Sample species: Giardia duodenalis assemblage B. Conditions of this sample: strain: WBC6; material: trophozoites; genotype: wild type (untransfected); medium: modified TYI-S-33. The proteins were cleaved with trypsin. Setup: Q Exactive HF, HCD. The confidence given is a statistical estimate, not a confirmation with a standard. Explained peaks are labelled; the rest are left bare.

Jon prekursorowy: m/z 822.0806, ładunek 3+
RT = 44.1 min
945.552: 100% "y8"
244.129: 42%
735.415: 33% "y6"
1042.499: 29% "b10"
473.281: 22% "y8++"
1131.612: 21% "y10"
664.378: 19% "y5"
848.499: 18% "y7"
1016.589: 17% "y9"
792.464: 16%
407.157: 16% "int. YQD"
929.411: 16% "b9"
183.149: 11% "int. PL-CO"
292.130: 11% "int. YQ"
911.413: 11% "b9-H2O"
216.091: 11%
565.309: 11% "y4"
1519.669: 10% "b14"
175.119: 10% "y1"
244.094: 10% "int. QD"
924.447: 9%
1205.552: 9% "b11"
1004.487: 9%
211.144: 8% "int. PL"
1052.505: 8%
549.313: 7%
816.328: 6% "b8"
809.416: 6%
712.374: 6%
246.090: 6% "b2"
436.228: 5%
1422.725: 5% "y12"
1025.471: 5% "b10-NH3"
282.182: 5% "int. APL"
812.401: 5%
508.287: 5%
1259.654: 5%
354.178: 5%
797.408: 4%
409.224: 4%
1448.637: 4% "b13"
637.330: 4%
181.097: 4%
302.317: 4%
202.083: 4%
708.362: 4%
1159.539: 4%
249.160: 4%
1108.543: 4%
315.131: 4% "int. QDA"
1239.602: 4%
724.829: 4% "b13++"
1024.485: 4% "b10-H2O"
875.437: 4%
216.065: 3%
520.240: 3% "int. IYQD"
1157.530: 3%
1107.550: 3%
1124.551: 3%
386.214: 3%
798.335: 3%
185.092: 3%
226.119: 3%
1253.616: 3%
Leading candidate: MNGSTSHTIIYQDAPLAVNYLR, 99%
Calculated mass: 2463.2216 Da; Error: -0.7 ppm; Bond coverage: 13 of 21; Stretches of unproven order: M1-N2, G3-T8, N19-L21